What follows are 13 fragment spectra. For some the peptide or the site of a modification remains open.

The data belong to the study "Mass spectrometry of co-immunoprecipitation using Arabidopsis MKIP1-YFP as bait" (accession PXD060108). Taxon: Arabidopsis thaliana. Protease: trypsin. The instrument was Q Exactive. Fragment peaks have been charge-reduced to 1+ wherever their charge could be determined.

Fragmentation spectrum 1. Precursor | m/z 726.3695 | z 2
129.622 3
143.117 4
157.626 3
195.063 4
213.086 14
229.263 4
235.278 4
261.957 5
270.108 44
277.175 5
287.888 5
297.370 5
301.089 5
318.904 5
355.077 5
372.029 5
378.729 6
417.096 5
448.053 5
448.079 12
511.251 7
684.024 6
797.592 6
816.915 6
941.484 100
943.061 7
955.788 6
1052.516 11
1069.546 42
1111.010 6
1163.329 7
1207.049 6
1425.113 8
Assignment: DPGIQPFYVPYR, strong
Cleavages seen: 4 of 11 | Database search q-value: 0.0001
Matched peaks:
213.086  b2
270.108  b3
511.251  b5
941.484  y7
1052.516  y8-NH3
1069.546  y8

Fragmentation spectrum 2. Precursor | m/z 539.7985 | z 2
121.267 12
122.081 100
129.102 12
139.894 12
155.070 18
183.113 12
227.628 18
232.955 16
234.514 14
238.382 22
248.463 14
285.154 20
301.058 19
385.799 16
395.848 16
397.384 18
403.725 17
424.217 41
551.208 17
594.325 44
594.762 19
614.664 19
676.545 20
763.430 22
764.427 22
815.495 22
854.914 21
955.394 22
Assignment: LSNGIAVNYK, strong
Cleavages seen: 3 of 9 | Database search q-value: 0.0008
Matched peaks:
129.102  y1-H2O
183.113  b2-H2O
424.217  y3
594.325  y5
764.427  y7

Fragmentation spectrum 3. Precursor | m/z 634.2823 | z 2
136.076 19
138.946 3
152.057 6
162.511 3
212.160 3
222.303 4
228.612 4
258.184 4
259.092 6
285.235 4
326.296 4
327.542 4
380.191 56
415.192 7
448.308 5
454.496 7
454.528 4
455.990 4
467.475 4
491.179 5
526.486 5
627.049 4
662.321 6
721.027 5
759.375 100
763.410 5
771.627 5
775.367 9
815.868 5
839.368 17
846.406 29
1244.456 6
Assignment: EEYSPASNQSR, strong
Cleavages seen: 4 of 10 | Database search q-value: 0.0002
Matched peaks:
136.076  Y immonium
259.092  b2
380.191  y7²⁺
415.192  y8-NH3²⁺
491.179  b4-H2O
662.321  y6
759.375  y7
846.406  y8

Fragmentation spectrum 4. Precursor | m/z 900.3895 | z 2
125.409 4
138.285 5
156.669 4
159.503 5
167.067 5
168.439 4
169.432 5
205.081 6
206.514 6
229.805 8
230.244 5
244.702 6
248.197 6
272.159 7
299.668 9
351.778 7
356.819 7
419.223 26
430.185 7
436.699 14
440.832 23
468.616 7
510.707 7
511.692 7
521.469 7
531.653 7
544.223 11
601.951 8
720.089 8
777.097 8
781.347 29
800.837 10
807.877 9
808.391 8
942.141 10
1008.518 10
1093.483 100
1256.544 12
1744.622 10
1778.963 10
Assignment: EDDAIYPQDFTSENR, weak
Matched peaks:
544.223  b5
1093.483  y9
1256.544  y10

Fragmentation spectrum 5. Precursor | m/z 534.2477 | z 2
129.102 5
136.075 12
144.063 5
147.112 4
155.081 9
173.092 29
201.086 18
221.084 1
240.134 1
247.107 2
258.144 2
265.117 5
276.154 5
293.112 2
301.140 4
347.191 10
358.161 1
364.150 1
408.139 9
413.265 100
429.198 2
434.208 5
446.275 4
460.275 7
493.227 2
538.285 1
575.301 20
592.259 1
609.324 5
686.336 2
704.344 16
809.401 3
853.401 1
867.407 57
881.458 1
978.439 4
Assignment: AEESFEVEK, strong
Cleavages seen: 3 of 8 | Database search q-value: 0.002
Matched peaks:
129.102  y1-H2O
147.112  y1
173.092  a2
201.086  b2
258.144  y2-H2O
276.154  y2
358.161  EVE internal
364.150  ESF internal
434.208  y7²⁺
867.407  y7
978.439  y8-H2O

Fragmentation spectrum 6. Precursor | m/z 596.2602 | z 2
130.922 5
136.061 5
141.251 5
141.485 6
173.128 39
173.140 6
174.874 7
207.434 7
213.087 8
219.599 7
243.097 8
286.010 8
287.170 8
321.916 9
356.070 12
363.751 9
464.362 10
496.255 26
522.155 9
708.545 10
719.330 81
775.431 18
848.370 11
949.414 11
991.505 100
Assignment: [Acetyl]-AETEGSVADDR, strong
Cleavages seen: 3 of 10 | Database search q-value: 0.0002
Matched peaks:
243.097  b2
719.330  y7
848.370  y8
949.414  y9

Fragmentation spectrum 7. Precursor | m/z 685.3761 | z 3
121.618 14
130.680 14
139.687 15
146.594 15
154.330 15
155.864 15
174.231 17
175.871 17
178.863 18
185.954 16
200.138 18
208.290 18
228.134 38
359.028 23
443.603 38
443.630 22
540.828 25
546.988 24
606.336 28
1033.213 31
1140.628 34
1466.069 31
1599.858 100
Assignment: GGINLTSTVAVTHLDLDTVK, weak
Matched peaks:
200.138  a3
228.134  b3
606.336  y11²⁺
1140.628  y10
1599.858  y15

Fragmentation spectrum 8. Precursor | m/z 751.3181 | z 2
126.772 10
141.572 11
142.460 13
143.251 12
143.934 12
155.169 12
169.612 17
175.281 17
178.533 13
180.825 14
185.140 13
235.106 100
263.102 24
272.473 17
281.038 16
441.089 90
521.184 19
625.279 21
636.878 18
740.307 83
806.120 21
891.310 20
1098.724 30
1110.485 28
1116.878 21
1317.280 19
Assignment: DFEEQIDAYDEK, strong
Cleavages seen: 5 of 11 | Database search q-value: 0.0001
Matched peaks:
235.106  a2
263.102  b2
521.184  b4
625.279  y5
740.307  y6
1110.485  y9

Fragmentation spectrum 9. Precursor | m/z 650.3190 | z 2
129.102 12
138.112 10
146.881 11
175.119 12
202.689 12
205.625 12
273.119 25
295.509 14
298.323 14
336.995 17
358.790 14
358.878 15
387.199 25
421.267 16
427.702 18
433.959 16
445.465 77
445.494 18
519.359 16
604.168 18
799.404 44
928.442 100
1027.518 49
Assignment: SGQVEANLNPDR, strong
Cleavages seen: 4 of 11 | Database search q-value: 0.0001
Matched peaks:
175.119  y1
273.119  b3
387.199  y3
928.442  y8
1027.518  y9

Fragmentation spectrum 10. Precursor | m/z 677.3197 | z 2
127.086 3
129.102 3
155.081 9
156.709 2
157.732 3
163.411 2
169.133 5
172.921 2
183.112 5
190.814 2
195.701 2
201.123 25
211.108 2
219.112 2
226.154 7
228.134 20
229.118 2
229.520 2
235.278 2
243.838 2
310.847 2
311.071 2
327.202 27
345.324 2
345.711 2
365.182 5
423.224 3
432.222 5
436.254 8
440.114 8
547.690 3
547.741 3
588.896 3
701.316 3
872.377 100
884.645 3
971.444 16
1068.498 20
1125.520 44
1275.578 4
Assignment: EVGPVGNYDFEK, very strong
Cleavages seen: 6 of 11 | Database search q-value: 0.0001
Matched peaks:
127.086  GP-CO internal
129.102  y1-H2O
155.081  GP internal
201.123  a2
211.108  b2-H2O
229.118  b2
365.182  b4-H2O
423.224  y3
701.316  y5
872.377  y7
971.444  y8
1068.498  y9
1125.520  y10

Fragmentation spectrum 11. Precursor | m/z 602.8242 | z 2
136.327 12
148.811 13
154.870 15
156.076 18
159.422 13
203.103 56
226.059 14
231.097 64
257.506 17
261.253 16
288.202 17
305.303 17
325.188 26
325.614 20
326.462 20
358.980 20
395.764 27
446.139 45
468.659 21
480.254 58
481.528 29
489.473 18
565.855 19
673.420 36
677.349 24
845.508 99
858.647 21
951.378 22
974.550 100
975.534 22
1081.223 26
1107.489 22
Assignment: TEETASNLVLK, strong
Cleavages seen: 3 of 10 | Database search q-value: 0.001
Matched peaks:
203.103  a2
231.097  b2
673.420  y6
845.508  y8
974.550  y9

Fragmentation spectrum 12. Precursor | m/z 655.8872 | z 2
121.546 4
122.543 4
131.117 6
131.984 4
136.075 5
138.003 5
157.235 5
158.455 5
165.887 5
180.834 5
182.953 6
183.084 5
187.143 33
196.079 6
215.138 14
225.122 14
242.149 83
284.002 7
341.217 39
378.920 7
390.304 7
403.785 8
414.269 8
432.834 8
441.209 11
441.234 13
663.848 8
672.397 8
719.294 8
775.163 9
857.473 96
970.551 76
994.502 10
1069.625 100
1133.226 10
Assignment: IQVLGGAPDLTVK, strong
Cleavages seen: 4 of 12 | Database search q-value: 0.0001
Matched peaks:
187.143  LT-CO internal
215.138  LT internal
225.122  b2-NH3
242.149  b2
341.217  b3
672.397  y6
857.473  y9
970.551  y10
1069.625  y11

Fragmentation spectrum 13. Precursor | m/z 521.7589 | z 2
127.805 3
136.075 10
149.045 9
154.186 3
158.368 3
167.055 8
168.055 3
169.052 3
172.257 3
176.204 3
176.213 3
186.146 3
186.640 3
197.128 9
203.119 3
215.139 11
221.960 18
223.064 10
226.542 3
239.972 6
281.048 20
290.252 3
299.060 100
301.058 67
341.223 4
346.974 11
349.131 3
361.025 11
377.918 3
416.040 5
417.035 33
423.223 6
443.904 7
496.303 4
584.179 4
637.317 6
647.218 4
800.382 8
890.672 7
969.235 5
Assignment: EIYDVFEK, strong
Cleavages seen: 3 of 7 | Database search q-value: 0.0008
Matched peaks:
136.075  Y immonium
215.139  a2
423.223  y3
637.317  y5
800.382  y6